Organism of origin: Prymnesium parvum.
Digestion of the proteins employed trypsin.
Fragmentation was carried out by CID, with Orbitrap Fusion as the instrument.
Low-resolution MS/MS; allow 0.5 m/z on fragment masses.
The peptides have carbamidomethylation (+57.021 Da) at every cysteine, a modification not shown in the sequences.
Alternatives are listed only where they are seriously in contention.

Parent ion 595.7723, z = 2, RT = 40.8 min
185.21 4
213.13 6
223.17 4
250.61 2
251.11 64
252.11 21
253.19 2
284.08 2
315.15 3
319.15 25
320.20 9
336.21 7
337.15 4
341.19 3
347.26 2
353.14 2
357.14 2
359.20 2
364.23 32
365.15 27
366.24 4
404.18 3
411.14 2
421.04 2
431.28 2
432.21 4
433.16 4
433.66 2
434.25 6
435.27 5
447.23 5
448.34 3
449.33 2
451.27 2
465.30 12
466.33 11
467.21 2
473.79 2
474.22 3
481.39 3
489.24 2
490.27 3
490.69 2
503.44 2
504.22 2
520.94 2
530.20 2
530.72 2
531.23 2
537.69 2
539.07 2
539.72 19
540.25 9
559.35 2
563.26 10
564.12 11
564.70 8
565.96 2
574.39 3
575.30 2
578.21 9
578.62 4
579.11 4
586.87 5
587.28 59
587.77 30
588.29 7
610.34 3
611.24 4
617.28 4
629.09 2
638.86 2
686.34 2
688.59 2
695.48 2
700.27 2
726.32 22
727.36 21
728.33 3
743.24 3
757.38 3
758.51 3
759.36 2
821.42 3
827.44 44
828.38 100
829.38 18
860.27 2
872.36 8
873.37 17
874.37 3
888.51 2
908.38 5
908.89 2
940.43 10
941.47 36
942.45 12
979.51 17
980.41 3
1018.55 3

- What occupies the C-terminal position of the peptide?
  R, arginine.

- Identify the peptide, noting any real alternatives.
  - (ac)-AHITYEDSGR (very strong)

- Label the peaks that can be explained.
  {"223.17": "a2", "251.11": "b2", "319.15": "y3", "336.21": "a3", "364.23": "b3", "434.25": "y4", "447.23": "b4-18", "465.30": "b4", "539.72": "y9^2", "563.26": "y5", "610.34": "b5-18", "726.32": "y6", "757.38": "b6", "827.44": "y7", "872.36": "b7", "940.43": "y8", "941.47": "b8-18", "942.45": "b8-18 13C"}